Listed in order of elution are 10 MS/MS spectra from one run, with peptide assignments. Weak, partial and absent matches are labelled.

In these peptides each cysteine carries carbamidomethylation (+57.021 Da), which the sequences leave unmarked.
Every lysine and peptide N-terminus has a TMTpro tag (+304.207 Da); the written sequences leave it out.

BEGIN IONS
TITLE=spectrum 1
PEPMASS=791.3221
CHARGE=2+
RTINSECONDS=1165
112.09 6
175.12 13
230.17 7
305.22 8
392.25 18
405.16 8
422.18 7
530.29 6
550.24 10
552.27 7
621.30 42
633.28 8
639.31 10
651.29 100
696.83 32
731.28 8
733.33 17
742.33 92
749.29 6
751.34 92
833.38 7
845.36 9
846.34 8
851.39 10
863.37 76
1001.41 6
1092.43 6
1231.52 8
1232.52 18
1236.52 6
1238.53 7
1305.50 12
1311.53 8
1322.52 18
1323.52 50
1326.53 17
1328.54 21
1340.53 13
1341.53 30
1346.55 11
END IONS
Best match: SCS(ph)PDTQCSR (0.99)
Peaks accounted for: 112.09 [imm R-NH3], 175.12 [y1], 305.22 [intact tag], 392.25 [b1], 405.16 [y3-NH3], 422.18 [y3], 550.24 [y4], 552.27 [b2], 621.30 [b3-H3PO4], 633.28 [y5-H2O], 651.29 [y5], 742.33 [prec-H3PO4(2+)], 749.29 [y6-NH3], 833.38 [b5-H3PO4], 845.36 [y7-H2O], 846.34 [y7-NH3], 863.37 [y7], 1092.43 [y9-H3PO4]

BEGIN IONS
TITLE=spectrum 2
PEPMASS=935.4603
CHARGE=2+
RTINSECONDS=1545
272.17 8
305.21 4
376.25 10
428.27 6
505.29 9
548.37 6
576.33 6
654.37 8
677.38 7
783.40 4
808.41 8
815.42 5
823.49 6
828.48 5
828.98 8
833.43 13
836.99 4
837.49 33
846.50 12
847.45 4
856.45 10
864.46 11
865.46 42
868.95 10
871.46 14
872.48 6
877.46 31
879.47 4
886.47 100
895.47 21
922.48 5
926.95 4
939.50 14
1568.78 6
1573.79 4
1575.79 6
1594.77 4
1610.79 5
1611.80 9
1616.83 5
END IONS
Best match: AEATSS(ph)PTSPERPR (0.90) or AEATS(ph)SPTSPERPR (0.05)
Peaks accounted for, taking the likeliest candidate: 272.17 [y2], 305.21 [intact tag], 376.25 [b1], 428.27 [y3], 505.29 [b2], 576.33 [b3], 654.37 [y5], 677.38 [b4], 833.43 [b6-H3PO4], 886.47 [prec-H3PO4(2+)], 922.48 [y8-NH3], 926.95 [prec-NH3(2+)], 939.50 [y8]

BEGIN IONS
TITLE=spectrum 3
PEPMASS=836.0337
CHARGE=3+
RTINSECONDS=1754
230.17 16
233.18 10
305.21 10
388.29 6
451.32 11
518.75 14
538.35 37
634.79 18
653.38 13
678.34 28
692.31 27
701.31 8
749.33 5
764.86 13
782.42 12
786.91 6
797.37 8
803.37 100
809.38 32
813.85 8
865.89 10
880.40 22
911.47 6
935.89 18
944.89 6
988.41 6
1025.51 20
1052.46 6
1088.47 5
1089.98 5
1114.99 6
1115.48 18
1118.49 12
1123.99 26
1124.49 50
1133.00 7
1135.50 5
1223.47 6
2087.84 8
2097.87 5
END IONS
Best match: GSNDSDRYS(ph)DNEEDSK (0.99)
Peaks accounted for: 305.21 [intact tag], 451.32 [y1], 518.75 [b7(2+)], 538.35 [y2], 634.79 [b9-H3PO4(2+)], 653.38 [y3], 678.34 [b4], 692.31 [b10-H3PO4(2+)], 749.33 [b11-H3PO4(2+)], 764.86 [y10-H3PO4(2+)], 782.42 [y4], 803.37 [prec-H3PO4(3+)], 813.85 [y10(2+)], 865.89 [y12-H3PO4(2+)], 880.40 [b6], 911.47 [y5], 935.89 [b14-H3PO4(2+)], 1025.51 [y6]

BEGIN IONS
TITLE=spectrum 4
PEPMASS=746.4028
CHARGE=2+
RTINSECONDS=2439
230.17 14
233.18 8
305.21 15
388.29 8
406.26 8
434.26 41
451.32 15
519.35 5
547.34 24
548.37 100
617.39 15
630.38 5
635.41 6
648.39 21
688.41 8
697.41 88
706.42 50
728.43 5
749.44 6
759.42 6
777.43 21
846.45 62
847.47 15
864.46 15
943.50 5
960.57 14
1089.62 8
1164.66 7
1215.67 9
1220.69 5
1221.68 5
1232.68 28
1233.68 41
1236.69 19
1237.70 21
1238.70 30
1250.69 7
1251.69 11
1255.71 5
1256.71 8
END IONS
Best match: ELTES(ph)PK (0.99)
Peaks accounted for: 305.21 [intact tag], 406.26 [a1], 434.26 [b1], 451.32 [y1], 519.35 [a2], 547.34 [b2], 548.37 [y2], 617.39 [y3-H3PO4], 630.38 [b3-H2O], 648.39 [b3], 697.41 [prec-H3PO4(2+)], 749.44 [a4], 759.42 [b4-H2O], 777.43 [b4], 846.45 [b5-H3PO4], 943.50 [b6-H3PO4], 960.57 [y6-H3PO4]

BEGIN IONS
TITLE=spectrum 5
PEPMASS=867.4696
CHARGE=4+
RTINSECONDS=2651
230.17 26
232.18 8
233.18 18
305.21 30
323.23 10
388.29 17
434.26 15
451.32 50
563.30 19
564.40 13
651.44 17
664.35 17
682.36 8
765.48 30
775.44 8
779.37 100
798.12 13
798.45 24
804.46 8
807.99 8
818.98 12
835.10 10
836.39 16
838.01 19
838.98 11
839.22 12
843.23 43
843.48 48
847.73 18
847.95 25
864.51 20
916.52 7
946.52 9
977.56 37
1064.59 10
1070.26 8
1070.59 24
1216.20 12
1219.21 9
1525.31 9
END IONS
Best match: EETN(deam)GPS(ph)NQKPVKSPDNSIK (0.90)
Peaks accounted for: 305.21 [intact tag], 434.26 [b1], 451.32 [y1], 563.30 [b2], 564.40 [y2], 651.44 [y3], 664.35 [b3], 765.48 [y4], 779.37 [b4], 836.39 [b5], 838.01 [y10-H2O(2+)], 977.56 [y6], 1064.59 [y7]

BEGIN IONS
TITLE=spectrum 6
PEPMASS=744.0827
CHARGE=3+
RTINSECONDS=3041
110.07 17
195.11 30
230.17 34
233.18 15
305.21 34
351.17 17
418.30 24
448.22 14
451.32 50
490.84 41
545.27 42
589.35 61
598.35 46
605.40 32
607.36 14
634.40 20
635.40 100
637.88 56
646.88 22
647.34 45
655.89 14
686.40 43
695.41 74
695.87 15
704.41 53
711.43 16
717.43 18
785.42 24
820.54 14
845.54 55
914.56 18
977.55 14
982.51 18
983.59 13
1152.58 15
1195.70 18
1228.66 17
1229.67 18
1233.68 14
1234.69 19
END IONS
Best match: LNSSFETS(ph)PKK (0.35) or LNS(ph)SFETSPKK (0.05) or LNSSFET(ph)SPKK (0.05)
Peaks accounted for, taking the likeliest candidate: 305.21 [intact tag], 418.30 [b1], 451.32 [y1], 490.84 [y3(2+)], 711.43 [prec-H3PO4(3+)], 982.51 [b6], 1152.58 [b8-H3PO4]

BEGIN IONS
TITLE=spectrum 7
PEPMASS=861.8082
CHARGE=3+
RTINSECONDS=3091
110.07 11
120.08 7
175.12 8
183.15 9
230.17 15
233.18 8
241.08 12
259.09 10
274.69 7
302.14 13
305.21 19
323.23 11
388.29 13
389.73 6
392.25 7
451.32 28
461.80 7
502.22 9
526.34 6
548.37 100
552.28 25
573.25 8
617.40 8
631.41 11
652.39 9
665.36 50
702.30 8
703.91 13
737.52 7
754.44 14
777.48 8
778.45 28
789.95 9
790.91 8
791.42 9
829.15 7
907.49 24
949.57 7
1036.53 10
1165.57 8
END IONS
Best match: KLNSPEETAFQT(ph)PK picked at isotope +1 (0.98)
Peaks accounted for: 120.08 [imm F], 274.69 [y2(2+)], 302.14 [internal-ETA], 305.21 [intact tag], 451.32 [y1], 526.34 [b4(2+)], 548.37 [y2], 631.41 [y3-H3PO4], 703.91 [b7(2+)], 737.52 [b1], 754.44 [b8(2+)], 789.95 [b9(2+)]

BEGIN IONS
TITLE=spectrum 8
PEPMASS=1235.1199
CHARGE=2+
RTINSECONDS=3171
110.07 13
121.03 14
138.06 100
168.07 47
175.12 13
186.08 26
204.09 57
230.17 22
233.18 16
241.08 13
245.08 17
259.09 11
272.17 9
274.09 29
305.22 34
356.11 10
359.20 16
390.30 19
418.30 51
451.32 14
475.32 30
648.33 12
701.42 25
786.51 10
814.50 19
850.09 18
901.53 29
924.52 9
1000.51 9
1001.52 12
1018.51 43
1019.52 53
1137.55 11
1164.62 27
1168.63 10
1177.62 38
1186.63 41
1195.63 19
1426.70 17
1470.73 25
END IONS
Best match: LGPELSPSPTS(ph)PTATSTTPSR picked at isotope +1 (0.60) or LGPELSPS(ph)PTSPTATSTTPSR picked at isotope +1 (0.25)
Peaks accounted for, taking the likeliest candidate: 175.12 [y1], 305.22 [intact tag], 359.20 [y3], 390.30 [a1], 418.30 [b1], 475.32 [b2], 648.33 [y6], 701.42 [b4], 786.51 [a5], 814.50 [b5], 901.53 [b6], 1000.51 [y10-H2O], 1001.52 [y10-H2O M+1], 1018.51 [y10], 1019.52 [y10 M+1]

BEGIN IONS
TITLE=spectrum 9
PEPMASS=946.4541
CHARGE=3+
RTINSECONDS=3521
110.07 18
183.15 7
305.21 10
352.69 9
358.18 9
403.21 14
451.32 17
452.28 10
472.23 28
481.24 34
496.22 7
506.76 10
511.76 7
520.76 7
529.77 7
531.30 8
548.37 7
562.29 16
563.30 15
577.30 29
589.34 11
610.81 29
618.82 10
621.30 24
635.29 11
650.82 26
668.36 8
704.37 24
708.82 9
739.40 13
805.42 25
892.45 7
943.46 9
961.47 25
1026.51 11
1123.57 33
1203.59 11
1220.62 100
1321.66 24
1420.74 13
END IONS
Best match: FHDTSS(ph)PLM(ox)VTPPSAEAHWAVR picked at isotope +1 (0.98)
Peaks accounted for: 110.07 [imm H], 305.21 [intact tag], 352.69 [b3(2+)], 358.18 [internal-PLM(ox)], 403.21 [b4(2+)], 452.28 [b1], 481.24 [b6-H3PO4(2+)], 529.77 [b7-H3PO4(2+)], 531.30 [y4], 562.29 [y10(2+)], 589.34 [b2], 610.81 [y11(2+)], 635.29 [b8(2+)], 668.36 [y5], 704.37 [b3], 708.82 [b9(2+)], 739.40 [y6], 805.42 [b4], 892.45 [b5], 961.47 [b6-H3PO4], 1026.51 [y9], 1123.57 [y10], 1203.59 [y11-NH3], 1220.62 [y11], 1321.66 [y12], 1420.74 [y13]

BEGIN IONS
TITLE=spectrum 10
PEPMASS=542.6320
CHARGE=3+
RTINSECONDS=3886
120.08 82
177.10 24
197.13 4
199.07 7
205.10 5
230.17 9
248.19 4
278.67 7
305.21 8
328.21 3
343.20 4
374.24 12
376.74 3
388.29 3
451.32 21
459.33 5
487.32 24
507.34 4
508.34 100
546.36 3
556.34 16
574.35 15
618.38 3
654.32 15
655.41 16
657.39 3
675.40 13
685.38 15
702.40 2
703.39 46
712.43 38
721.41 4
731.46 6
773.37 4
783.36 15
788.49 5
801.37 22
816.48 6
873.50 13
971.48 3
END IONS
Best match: S(ph)LSEIGFGK (0.99)
Peaks accounted for: 120.08 [imm F], 177.10 [internal-GF-CO], 205.10 [internal-GF], 305.21 [intact tag], 328.21 [y3(2+)], 451.32 [y1], 487.32 [b2-H3PO4], 508.34 [y2], 574.35 [b3-H3PO4], 654.32 [b3-H2O], 655.41 [y3], 703.39 [b4-H3PO4], 712.43 [y4], 773.37 [a4], 783.36 [b4-H2O], 801.37 [b4], 816.48 [b5-H3PO4], 873.50 [b6-H3PO4], 971.48 [b6]

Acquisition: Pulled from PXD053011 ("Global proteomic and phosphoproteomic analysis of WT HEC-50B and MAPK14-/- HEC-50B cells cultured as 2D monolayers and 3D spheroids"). The sample derives from Homo sapiens. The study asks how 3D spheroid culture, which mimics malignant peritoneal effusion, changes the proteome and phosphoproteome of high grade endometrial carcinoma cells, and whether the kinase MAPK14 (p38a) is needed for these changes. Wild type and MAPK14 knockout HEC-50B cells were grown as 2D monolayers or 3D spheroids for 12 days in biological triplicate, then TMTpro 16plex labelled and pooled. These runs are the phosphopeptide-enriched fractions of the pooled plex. CSK lysis, reduction/alkylation, LysC/trypsin digestion, TMTpro 16plex labelling, pooling, high pH reversed-phase fractionation, Fe-NTA phosphopeptide enrichment; nanoLC on Aurora C18, 100 min gradient, Orbitrap Exploris 480 turboTMTpro, HCD. Sample details: strain: HEC-50B; material: cells; time: 12 days culture; extract: phosphopeptides (Fe-NTA enrichment); mixed conditions: wild type and MAPK14 knockout, 2D monolayer and 3D spheroid; fraction: 3. Proteolysis: trypsin. MS/MS on Orbitrap Exploris 480, fragmentation by HCD.